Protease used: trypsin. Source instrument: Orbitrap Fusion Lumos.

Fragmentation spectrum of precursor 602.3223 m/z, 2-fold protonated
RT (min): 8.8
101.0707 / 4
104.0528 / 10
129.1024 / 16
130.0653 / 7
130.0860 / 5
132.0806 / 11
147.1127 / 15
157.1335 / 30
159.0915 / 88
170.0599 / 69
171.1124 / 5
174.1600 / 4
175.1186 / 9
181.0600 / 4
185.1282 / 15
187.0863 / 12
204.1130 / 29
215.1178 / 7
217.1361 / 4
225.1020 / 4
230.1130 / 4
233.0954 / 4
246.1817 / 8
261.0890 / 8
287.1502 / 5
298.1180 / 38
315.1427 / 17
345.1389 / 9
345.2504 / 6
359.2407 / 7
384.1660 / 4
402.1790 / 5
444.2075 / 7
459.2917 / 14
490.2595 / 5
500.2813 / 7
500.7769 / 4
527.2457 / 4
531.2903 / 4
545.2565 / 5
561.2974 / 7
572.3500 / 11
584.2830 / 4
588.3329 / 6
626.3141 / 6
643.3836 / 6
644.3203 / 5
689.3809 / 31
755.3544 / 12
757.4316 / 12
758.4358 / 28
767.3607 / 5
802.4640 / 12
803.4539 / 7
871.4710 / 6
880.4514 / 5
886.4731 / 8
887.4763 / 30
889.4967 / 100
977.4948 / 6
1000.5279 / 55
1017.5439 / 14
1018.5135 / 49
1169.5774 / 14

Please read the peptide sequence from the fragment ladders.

With m/z 602.3223 and charge 2+, the precursor has a neutral mass of 1202.630 Da.

y ladder as read from the C-terminus, with water plus a proton (19.018) as the base:
y1 147.1127: +128.0949 = K
y2 246.1817: +99.0690 = V
y3 345.2504: +99.0687 = V
y4 459.2917: +114.0413 = N
y5 588.3329: +129.0412 = E
y6 689.3809: +101.0480 = T
y7 802.4640: +113.0831 = L/I
y8 889.4967: +87.0327 = S
y9 1017.5439: +128.0472 = Q
The gap from the last y ion to the whole peptide (MH+) is 186.09, which corresponds to W

b ions: N-terminus first, starting mass one proton (1.007):
b2 315.1427: +314.1354 = a gap that fits Q + W (order open)
b3 402.1790: +87.0363 = S

The peptide comes out as WQSITENVVK, calculated mass 1202.630 Da. Note that the steps do not separate L from I.

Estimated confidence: 99%
Explained peaks:
889.4967 y8
159.0915 Imm-W
1000.5279 y9-NH3
298.1180 b2-NH3
689.3809 y6
315.1427 b2
129.1024 y1-H2O
147.1127 y1
1017.5439 y9
459.2917 y4
802.4640 y7
345.1389 internal-TEN
246.1817 y2
444.2075 internal-TENV
500.2813 y9-H2O²⁺
588.3329 y5
345.2504 y3
130.0860 y1-NH3
287.1502 a2
402.1790 b3
384.1660 b3-H2O
101.0707 Imm-Q